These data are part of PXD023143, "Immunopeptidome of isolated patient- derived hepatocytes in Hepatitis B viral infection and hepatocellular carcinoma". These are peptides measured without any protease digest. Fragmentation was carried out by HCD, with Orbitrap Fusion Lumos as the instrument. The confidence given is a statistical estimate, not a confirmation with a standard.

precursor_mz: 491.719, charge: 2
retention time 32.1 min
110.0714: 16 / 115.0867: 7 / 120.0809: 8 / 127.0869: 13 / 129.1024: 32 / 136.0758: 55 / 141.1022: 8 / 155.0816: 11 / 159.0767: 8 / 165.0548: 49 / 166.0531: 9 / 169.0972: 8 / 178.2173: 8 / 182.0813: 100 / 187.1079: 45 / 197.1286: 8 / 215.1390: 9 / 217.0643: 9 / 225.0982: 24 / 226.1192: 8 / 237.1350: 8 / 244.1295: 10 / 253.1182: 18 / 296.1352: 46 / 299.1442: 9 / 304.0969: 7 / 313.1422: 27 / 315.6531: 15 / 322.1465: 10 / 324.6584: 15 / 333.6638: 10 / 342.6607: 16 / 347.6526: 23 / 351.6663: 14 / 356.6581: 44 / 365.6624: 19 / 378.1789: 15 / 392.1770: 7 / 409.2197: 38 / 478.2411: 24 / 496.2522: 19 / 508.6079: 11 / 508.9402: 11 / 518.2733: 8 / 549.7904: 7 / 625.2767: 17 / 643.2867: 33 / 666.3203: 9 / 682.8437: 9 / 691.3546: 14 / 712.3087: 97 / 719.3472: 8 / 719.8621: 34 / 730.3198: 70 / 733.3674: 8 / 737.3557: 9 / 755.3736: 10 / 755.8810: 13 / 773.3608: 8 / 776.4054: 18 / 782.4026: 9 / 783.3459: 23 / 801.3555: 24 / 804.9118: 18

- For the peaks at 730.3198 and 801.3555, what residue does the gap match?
  It works out to 71.0357, which fits alanine (A) (residue mass 71.0371).

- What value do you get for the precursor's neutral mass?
  Taking the proton mass 1.00728 off the m/z and then multiplying by 2 gives 981.423 Da.

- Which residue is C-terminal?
  It is tyrosine (Y).

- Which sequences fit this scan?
    SHAISM(+15.99)SAY 0.99

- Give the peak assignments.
  - 182.0813: y1
- 712.3087: b7-18
- 730.3198: b7
- 136.0758: imm Y
- 296.1352: b3
- 356.6581: b7-18(2+)
- 409.2197: b4
- 643.2867: b6
- 313.1422: b6-18(2+)
- 478.2411: b5-18
- 801.3555: b8
- 225.0982: b2
- 783.3459: b8-18
- 496.2522: b5
- 365.6624: b7(2+)
- 253.1182: y2
- 625.2767: b6-18
- 110.0714: imm H
- 322.1465: b6(2+)
- 737.3557: b8-64
- 666.3203: b7-64
- 773.3608: a8
- 159.0767: SA internal
- 392.1770: b8-18(2+)